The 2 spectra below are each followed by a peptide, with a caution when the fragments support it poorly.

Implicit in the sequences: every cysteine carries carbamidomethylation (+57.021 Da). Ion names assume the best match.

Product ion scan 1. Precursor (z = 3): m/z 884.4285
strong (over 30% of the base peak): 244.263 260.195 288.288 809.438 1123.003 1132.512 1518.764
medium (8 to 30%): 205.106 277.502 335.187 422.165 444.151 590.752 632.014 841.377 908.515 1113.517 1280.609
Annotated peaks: no assignments
Suggested sequence: none found

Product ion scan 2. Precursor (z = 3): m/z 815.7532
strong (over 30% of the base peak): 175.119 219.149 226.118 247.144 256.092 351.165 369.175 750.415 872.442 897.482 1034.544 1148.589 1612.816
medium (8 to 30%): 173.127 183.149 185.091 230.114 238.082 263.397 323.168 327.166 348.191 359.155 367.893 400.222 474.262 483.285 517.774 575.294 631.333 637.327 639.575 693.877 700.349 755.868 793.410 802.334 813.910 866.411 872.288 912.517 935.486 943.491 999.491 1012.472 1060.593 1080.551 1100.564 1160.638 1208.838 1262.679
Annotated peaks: 175.12 [y1+]; 219.15 [a2+]; 247.14 [b2+]; 348.19 [b3+]; 359.16 [int TQE]; 700.35 [y13++]; 755.87 [y14-NH3++]; 813.91 [y15++]; 872.44 [y8+]; 943.49 [y9+]; 1080.55 [y10+]; 1100.56 [b10-NH3+]
Suggested sequence: VFTTQELVQAFTHAPATLEADR
Assignment confidence: 0.90
Monoisotopic mass: 2444.2336 Da | Bond coverage: 8 of 21

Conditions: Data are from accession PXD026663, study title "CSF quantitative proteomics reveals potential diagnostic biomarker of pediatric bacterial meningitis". The biological source of the sample is Homo sapiens. Label-free proteomics of cerebrospinal fluid from children with bacterial meningitis, viral meningitis and non-infected hospital controls. The aim is to find proteins that distinguish bacterial meningitis from the other groups as diagnostic biomarkers. Protein cleavage by trypsin. Which instrument? Q Exactive. Fragments with a clear isotope pattern were recalculated as singly charged ions.